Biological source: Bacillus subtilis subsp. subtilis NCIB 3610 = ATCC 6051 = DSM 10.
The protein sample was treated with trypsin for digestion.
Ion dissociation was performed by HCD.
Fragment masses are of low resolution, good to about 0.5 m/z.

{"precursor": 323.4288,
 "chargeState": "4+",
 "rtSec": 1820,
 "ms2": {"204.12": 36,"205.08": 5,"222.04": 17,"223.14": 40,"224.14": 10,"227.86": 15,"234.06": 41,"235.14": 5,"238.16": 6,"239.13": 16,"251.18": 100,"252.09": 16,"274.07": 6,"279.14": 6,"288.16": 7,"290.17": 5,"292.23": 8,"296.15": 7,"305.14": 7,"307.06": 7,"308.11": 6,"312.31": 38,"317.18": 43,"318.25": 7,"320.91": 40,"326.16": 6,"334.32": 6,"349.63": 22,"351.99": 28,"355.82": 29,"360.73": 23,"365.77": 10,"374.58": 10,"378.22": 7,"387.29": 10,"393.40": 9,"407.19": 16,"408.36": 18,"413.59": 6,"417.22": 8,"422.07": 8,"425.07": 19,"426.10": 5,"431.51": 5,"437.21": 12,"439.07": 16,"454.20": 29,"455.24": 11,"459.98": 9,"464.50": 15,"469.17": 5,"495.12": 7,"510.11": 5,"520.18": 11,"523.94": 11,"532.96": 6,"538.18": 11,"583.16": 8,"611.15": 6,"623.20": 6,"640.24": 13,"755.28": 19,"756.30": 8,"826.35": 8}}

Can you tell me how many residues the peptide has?
Residues: 11.

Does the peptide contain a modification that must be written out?
Modifications to report: none.

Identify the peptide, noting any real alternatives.
ILHTADWHLGK
Assignment confidence: very high, 99%

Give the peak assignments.
317.18 (y3) | 320.91 (y5++) | 204.12 (y2) | 454.20 (y4) | 755.28 (y6) | 464.50 (y8++) | 640.24 (y5) | 437.21 (y4-NH3 or a4) | 455.24 (y4 M+1) | 393.40 (y10+++) | 756.30 (y6 M+1) | 826.35 (y7) | 378.22 (y6++) | 326.16 (b6++) | 413.59 (y7++)

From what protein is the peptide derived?
Nuclease SbcCD subunit D (sbcD, P23479), residues 3 to 13.

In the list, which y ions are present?
y2, y3, y4, y5, y6, y7, y8 and y10.